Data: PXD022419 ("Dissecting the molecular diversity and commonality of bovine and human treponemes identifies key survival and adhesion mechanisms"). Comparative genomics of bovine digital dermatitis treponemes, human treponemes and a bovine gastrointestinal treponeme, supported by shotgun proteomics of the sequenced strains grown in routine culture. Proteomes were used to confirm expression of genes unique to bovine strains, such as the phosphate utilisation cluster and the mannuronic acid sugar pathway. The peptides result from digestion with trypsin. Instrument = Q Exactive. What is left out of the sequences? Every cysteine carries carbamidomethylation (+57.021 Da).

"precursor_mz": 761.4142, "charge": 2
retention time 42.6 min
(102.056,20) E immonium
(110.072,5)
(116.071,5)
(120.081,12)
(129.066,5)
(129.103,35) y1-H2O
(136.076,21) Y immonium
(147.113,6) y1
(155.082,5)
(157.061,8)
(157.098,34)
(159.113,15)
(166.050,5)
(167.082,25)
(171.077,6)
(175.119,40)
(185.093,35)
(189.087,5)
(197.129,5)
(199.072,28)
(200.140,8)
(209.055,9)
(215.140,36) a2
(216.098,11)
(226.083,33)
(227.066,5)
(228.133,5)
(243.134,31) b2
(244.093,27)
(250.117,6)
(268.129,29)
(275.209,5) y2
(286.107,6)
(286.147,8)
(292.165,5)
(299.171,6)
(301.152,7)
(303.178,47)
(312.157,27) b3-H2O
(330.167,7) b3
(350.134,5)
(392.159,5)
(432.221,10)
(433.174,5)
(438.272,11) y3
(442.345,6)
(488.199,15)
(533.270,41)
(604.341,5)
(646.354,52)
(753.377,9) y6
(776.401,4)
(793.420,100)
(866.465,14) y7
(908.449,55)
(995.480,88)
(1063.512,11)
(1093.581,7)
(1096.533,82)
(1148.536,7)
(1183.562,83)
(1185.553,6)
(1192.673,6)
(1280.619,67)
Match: IESVNIIADEYKK
P(correct): 90%
Modifications: none
Error: +3.4 ppm
Explained intensity: 17%
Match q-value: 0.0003
Observed mass: 1520.814 Da
Stretches of unproven order: I1-E2, V4-I6, A8-E10
Likely interfering peptide: ENPSTSDFLTEQR [z=2] - y1 175.119, b2 244.093, y2 303.178, y3 432.221, y4 533.270, y5 646.354, y6 793.420, y7 908.449, y8 995.480, y9 1096.533, y10 1183.562, y11 1280.619